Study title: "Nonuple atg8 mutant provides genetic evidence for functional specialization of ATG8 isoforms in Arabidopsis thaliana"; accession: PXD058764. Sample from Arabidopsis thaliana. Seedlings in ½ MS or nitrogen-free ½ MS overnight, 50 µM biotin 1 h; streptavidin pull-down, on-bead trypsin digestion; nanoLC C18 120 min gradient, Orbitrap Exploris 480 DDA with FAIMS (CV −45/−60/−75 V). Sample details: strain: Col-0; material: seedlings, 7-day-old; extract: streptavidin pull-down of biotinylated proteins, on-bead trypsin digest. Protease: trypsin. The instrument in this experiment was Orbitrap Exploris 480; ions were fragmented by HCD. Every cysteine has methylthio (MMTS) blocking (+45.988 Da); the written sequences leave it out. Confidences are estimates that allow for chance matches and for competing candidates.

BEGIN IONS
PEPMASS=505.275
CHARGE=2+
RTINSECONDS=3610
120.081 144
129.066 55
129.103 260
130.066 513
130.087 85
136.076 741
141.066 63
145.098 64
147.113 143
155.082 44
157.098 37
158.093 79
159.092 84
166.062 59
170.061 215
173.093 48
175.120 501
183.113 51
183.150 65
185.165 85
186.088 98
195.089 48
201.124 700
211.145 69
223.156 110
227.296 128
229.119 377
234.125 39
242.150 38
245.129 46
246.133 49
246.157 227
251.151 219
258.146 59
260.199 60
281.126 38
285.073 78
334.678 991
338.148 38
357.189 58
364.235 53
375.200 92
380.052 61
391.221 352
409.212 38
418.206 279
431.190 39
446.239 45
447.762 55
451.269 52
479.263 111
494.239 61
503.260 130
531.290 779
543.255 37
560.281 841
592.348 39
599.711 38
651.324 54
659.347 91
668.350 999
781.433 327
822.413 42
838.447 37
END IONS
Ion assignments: 175.120 -> y1 +R | 418.206 -> y3 +QD | 531.290 -> y4 +L | 668.350 -> y5 +H | 334.678 -> y5^2 | 781.433 -> y6 +L | 391.221 -> y6^2 | 447.762 -> y7^2 +L | 229.119 -> b2 +DL | 479.263 -> b4 +LH | 592.348 -> b5 +L | 158.093 -> y1-NH3 | 651.324 -> y5-NH3 | 409.212 -> b7-H2O^2 | 201.124 -> a2 | 451.269 -> a4 | 223.156 -> internal LH-CO | 242.150 -> internal LQ | 251.151 -> internal LH | 364.235 -> internal LLH | 494.239 -> internal HLQD
Candidate: DLLHLQDR
Confidence in the match: confident
Next best: n/a
PTMs: none; Explained intensity: 54%; Cleavages seen: 6 of 7; Observed mass: 1008.535 Da